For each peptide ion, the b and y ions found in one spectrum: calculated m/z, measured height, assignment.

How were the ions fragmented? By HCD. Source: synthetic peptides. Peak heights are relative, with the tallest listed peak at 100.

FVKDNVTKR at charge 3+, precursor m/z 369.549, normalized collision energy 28
175.119|68 (y1); 202.634|5 (y3(2+)); 247.144|8 (b2); 252.169|5 (y4(2+)); 303.214|13 (y2); 309.190|8 (y5(2+));
366.704|11 (y6(2+)); 404.262|55 (y3); 430.751|100 (y7(2+)); 480.285|42 (y8(2+)); 490.266|8 (b4); 503.330|5 (y4);
604.309|18 (b5); 617.373|13 (y5); 732.400|42 (y6)

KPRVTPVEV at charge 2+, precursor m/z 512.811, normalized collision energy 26
118.086|9 (y1); 247.129|11 (y2); 340.216|6 (b6(2+)); 389.750|26 (b7(2+)); 443.250|7 (y4); 454.272|100 (b8(2+));
481.325|1 (b4); 582.372|10 (b5); 778.493|51 (b7); 896.520|8 (y8); 907.536|22 (b8)

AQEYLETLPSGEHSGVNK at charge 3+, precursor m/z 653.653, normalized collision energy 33
147.113|5 (y1); 200.103|54 (b2); 261.156|8 (y2); 329.146|25 (b3); 417.246|4 (y4); 457.720|4 (y9(2+));
492.209|4 (b4); 504.278|10 (y5); 506.246|57 (y10(2+)); 562.788|8 (y11(2+)); 605.293|2 (b5); 613.312|2 (y12(2+));
641.337|11 (y6); 677.833|4 (y13(2+)); 734.376|4 (y14(2+)); 770.379|2 (y7); 815.907|1 (y15(2+)); 827.401|8 (y8);
880.429|2 (y16(2+)); 914.433|13 (y9); 1011.485|100 (y10); 1124.569|8 (y11); 1225.617|9 (y12); 1354.660|4 (y13)